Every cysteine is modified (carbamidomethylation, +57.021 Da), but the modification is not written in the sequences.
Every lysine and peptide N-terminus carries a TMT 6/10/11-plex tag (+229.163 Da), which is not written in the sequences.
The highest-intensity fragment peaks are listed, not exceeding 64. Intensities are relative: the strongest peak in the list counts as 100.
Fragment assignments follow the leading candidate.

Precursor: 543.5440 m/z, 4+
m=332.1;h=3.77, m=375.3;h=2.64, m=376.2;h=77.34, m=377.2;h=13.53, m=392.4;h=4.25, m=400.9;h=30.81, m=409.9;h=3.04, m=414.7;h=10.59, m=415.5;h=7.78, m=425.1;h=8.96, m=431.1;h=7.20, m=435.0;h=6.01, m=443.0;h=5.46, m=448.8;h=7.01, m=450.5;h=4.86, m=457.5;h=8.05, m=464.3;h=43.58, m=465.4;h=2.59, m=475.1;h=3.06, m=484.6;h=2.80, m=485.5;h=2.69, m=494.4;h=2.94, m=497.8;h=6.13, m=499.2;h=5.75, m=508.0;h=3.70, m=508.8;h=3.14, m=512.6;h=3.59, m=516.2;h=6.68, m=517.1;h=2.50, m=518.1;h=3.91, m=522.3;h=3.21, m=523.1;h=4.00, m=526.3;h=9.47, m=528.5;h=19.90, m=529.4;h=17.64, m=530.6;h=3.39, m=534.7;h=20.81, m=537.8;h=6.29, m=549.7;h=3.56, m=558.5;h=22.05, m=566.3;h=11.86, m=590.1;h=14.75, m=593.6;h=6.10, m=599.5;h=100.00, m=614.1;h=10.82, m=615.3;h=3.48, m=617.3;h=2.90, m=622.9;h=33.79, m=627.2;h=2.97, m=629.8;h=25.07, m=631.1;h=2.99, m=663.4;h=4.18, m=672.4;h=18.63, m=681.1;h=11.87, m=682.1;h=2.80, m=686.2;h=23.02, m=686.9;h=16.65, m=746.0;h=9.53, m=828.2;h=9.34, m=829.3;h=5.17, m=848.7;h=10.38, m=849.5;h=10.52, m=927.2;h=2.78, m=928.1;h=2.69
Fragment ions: y1 +K at 376.2, y2 +V at 475.1, y5++ +PNN at 400.9, y7++ +W(ox)I at 558.5, y8++ +E at 622.9, y9++ +V at 672.4, y10++ +F at 746.0, b2 +NS at 431.1, b3 +S at 518.1, b4 +Y at 681.1, b5 +F at 828.2, b6 +V at 927.2, b6++ at 464.3, b7++ +E at 528.5, b8++ +W(ox) at 629.8, b12++ at 848.7, b9++ or y4-NH3 at 686.2, y1 isotope at 377.2, b4 isotope at 682.1, b5 isotope at 829.3
Best match: NSSYFVEW(ox)IPNNVK, probability 75% or none of these, probability 25%
Precursor neutral mass: 2170.147 Da

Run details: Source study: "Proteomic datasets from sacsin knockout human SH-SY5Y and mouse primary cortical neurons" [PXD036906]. The sample is from Mus musculus. Digest: trypsin. Fragmentation | CID. Fragment masses are of low resolution, good to about 0.5 m/z.